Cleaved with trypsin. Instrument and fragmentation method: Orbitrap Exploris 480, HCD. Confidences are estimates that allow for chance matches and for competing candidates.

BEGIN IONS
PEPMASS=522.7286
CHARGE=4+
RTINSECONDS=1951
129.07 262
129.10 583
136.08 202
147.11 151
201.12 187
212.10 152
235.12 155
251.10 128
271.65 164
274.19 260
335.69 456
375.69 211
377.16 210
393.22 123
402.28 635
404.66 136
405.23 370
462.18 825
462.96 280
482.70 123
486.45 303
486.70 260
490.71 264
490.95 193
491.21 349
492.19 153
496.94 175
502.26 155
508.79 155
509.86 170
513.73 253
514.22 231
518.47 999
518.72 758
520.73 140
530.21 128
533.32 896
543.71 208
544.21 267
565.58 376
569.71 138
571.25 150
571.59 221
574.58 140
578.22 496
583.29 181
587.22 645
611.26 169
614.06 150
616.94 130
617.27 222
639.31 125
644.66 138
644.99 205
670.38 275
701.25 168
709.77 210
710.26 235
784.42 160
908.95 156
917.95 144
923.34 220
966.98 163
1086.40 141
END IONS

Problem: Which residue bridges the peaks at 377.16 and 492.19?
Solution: Between the peaks lies a gap of 115.03, matching aspartate (D), for which the residue mass is 115.03.

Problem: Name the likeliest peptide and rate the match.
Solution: (-17.03)-QQHDRC(+57.02)DYSMNHMVRK
Confidence: almost certain
Next best: none found

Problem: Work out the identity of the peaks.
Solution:
147.11 → y(1)
402.28 → y(3)
533.32 → y(4)
670.38 → y(5)
335.69 → y(5)(2+)
784.42 → y(6)
583.29 → y(9)(2+)
571.25 → y(13)(3+)
616.94 → y(14)(3+)
462.96 → y(14)(4+)
377.16 → b(3)
492.19 → b(4)
404.66 → b(6)(2+)
923.34 → b(7)
462.18 → b(7)(2+)
1086.40 → b(8)
543.71 → b(8)(2+)
587.22 → b(9)(2+)
709.77 → b(11)(2+)
129.10 → y(1)-H2O
578.22 → b(9)-H2O(2+)
701.25 → b(11)-NH3(2+)
212.10 → a(2)
518.47 → p-NH3(4+)
251.10 → int YS
136.08 → imm(Y)
518.72 → p-NH3(4+) M+1
544.21 → b(8)(2+) M+1
571.59 → y(13)(3+) M+1
617.27 → y(14)(3+) M+1
710.26 → b(11)(2+) M+1